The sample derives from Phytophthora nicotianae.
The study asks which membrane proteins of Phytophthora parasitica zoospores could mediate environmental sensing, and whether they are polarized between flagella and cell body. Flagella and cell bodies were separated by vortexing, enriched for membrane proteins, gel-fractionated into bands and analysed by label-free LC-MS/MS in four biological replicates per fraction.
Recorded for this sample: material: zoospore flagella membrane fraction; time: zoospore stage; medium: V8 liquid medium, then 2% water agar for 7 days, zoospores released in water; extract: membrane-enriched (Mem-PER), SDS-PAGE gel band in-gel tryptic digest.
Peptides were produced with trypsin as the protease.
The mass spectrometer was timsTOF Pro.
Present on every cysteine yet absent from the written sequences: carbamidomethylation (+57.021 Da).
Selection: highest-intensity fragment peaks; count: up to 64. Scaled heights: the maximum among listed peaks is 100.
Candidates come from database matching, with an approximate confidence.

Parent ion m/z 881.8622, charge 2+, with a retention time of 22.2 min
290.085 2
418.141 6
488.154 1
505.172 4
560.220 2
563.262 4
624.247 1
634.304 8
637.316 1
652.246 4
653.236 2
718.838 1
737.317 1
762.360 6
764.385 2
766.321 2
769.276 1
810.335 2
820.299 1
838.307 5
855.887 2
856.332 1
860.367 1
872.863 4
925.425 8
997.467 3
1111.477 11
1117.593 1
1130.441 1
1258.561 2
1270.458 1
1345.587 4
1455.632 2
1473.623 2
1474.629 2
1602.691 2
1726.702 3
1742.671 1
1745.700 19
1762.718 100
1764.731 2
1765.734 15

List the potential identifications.
CEQSFN(+0.98)AYQACLDR [fairly high]

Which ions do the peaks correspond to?
- y4+, 563.262
- y5+, 634.304
- y6+, 762.360
- y7+, 925.425
- y9+, 1111.477
- y10+, 1258.561
- y11+, 1345.587
- y12++, 737.317
- y13+, 1602.691
- b2+, 290.085
- b3+, 418.141
- b4+, 505.172
- b5+, 652.246
- b7+, 838.307
- y12-H2O+, 1455.632
- b4-NH3+, 488.154
- b7-H2O+, 820.299
- a5+, 624.247
- parent-H2O++, 872.863
- parent+, 1762.718

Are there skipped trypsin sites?
The peptide contains none.

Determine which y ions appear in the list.
y4, y5, y6, y7, y9, y10, y11, y12 and y13.